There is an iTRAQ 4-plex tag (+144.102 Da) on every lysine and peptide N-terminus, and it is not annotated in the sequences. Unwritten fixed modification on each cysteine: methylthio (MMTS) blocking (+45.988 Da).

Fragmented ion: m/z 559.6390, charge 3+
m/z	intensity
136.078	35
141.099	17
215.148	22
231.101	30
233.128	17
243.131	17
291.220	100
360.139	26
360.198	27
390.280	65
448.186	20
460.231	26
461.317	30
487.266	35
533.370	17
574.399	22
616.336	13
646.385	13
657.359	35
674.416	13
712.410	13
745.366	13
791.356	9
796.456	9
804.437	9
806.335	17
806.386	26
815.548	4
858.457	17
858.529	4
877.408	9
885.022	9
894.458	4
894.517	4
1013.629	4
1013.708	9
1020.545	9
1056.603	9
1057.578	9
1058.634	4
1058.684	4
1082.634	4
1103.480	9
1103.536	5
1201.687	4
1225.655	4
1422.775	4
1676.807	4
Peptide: DINAVCPAELAVK
Reliability: high, 99%
Elemental formula: C67[13C]6H125N17[15N]2O21S2
Precursor error: +4.2 ppm
Intensity explained: 38%
Backbone bonds with an ion: 6 of 12
From protein: Thaumatin (COLO4_26902, A0A1R3HTK6)
Residues: 139-151
Organism: Corchorus olitorius
Neutral mass: 1675.895 Da
Peak identities:
ion	m/z
y(1)+	291.220
y(2)+	390.280
b(3)+	487.266
b(5)+	657.359
y(3)+	461.317
y(4)+	574.399
y(8)+	1020.545
b(9)+	1103.480

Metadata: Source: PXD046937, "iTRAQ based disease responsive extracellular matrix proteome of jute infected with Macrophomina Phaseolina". Species sampled: Corchorus olitorius. Sample details: run type: fraction series; material: seedling extracellular matrix; extract: CaCl2-extracted cell wall proteins; itraq mix: uninfected control (114), Macrophomina phaseolina infected 24 h (115), 48 h (116), 96 h (117); fraction: SCX fraction 4. Protease used: trypsin. Measured on TripleTOF 6600.